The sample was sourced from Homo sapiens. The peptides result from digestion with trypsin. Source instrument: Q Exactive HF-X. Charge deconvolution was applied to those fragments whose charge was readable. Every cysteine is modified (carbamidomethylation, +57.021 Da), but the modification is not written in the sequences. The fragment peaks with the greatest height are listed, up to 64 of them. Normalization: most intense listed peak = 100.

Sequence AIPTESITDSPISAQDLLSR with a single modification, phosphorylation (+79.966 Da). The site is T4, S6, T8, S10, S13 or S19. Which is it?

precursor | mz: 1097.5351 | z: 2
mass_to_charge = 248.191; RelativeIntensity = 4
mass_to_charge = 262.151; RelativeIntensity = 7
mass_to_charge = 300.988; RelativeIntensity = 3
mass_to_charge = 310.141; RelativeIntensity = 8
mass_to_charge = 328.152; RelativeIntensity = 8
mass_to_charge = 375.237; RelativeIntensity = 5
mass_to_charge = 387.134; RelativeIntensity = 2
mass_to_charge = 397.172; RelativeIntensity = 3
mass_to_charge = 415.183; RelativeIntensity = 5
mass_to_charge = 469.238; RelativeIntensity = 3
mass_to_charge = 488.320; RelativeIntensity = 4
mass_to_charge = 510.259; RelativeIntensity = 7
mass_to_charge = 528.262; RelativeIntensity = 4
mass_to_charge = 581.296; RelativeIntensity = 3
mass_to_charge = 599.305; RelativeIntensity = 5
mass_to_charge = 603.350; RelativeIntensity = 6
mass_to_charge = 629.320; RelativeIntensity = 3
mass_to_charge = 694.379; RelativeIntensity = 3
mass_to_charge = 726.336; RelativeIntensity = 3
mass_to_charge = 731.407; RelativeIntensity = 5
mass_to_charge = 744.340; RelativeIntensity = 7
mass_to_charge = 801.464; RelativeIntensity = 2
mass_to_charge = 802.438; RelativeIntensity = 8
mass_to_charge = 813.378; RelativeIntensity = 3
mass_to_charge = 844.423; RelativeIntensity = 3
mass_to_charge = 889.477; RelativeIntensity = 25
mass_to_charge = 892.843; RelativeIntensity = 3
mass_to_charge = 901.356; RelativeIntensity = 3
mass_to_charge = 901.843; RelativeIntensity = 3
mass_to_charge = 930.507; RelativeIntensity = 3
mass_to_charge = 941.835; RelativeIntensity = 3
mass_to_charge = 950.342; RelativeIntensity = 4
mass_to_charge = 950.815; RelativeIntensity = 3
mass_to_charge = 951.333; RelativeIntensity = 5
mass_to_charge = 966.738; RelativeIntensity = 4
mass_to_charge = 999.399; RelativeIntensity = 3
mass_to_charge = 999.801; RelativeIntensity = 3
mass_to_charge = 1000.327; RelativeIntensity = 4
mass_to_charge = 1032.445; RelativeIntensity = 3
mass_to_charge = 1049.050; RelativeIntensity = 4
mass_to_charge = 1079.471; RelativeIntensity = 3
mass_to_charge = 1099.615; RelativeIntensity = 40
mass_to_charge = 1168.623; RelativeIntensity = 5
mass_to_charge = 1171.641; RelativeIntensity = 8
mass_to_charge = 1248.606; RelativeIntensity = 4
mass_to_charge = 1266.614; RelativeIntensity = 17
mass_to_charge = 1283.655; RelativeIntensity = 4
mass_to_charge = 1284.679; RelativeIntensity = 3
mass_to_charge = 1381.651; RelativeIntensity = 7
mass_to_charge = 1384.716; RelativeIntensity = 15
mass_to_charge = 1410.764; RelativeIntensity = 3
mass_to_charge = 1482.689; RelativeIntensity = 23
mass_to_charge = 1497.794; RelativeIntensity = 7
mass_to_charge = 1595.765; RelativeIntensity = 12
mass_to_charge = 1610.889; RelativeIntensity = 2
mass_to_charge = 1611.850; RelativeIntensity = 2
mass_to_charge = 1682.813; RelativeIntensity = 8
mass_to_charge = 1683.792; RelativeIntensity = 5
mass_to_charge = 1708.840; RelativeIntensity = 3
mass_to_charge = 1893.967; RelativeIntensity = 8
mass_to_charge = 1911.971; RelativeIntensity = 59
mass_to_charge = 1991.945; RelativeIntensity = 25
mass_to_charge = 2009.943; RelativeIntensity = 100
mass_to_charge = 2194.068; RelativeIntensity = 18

A modification at S10 accounts for y11 at 1266.614 and y12 at 1381.651, whereas one at T8 does not. The assignment to S10 agrees with y8 at 889.477 and y10 at 1099.615, while the assignment to S13 does not. y11 at 1266.614, y13 at 1482.689 and y14 at 1595.765 can be explained by S10 but not by S6. The site is S10: AIPTESITDS(ph)PISAQDLLSR.

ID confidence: high, 99%
Peak identities: y2 262.151, y3 375.237, y4 488.320, y5 603.350, y6 731.407, y7 802.438, y8 889.477, y10 1099.615, y11 1266.614, y12 1381.651, y13 1482.689, y14 1595.765, y15 1682.813, y18 2009.943, b6 599.305, y11-H3PO4 1168.623, y11-H2O 1248.606, y12-H3PO4 1283.655, y13-H3PO4 1384.716, y14-H3PO4 1497.794, y18-H3PO4 1911.971, y18-H2O 1991.945, b6-H2O 581.296, b7-H2O 694.379, p 2194.068, PTE-H2O internal 310.141, PTE internal 328.152, PTES internal 415.183, PTESIT internal 629.320